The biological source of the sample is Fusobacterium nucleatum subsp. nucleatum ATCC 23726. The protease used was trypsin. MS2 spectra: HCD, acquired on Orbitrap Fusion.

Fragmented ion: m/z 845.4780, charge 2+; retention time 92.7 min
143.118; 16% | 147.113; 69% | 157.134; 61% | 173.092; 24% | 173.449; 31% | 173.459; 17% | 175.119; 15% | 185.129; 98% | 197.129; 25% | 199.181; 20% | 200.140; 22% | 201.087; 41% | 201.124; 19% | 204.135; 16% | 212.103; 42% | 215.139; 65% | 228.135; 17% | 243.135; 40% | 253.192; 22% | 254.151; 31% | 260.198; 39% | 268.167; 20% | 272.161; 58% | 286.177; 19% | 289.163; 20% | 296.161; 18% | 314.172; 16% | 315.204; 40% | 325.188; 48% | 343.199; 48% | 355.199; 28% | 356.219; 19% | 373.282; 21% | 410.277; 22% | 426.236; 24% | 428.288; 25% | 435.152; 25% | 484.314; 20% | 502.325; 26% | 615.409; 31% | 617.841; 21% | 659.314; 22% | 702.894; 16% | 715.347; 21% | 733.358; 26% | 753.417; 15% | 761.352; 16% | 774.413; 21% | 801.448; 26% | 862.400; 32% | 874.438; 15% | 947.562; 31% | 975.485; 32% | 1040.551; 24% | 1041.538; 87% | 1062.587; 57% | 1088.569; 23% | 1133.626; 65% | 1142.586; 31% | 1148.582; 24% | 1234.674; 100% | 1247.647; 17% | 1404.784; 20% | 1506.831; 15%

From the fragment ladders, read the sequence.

From precursor m/z 845.4780 and charge 2+, the neutral mass comes to 1688.941 Da.

Stepping through the y ions from the C-terminus, beginning from water plus a proton (19.018):
y1 147.113: +128.095 = K
y2 260.198: +113.085 = L/I
y3 373.282: +113.084 = L/I
y4 502.325: +129.043 = E
y5 615.409: +113.084 = L/I
y? 947.562: +332.153 = unidentified residues
y? 1062.587: +115.025 = D
y? 1133.626: +71.039 = A
y? 1234.674: +101.048 = T
y? 1404.784: +170.110 = maybe A + V, or G + L/I; order not shown
Delta mass, final y ion to intact peptide (MH+): 285.16 = maybe V + W; order not shown

Beginning at a proton (1.007), read the b ions from the N-terminus:
b2 185.129: +184.122 = maybe A + L/I; order not shown
b3 286.177: +101.048 = T
b4 343.199: +57.022 = G

Across the two ladders, b 343.199 to the complement of y 1234.674: 113.08 = L/I

The steps fix (184.122 Da)TGLTAD(332.153 Da)LELLK, where a mass stands for residues that they leave open. Each L may be isoleucine.

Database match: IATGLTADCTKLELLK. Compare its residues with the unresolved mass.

184.122 = IA (calculated 184.121)
332.153 = CTK (calculated 332.152)
The whole peptide comes to 1688.938 Da, against 1688.941 measured.

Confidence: 0.99
Ion assignments: 147.113: y1 | 157.134: a2 | 173.092: int. AT | 185.129: b2 | 197.129: int. LT-H2O | 215.139: int. LT | 243.135: int. LE | 254.151: int. TGL-H2O | 260.198: y2 | 268.167: b3-H2O | 272.161: int. TGL | 286.177: b3 | 315.204: a4 | 325.188: b4-H2O | 343.199: b4 | 356.219: int. LEL | 373.282: y3 | 484.314: y4-H2O | 502.325: y4 | 615.409: y5 | 617.841: y11^2 | 702.894: y13^2 | 753.417: y14^2 | 947.562: y8 | 1062.587: y9 | 1133.626: y10 | 1234.674: y11 | 1404.784: y13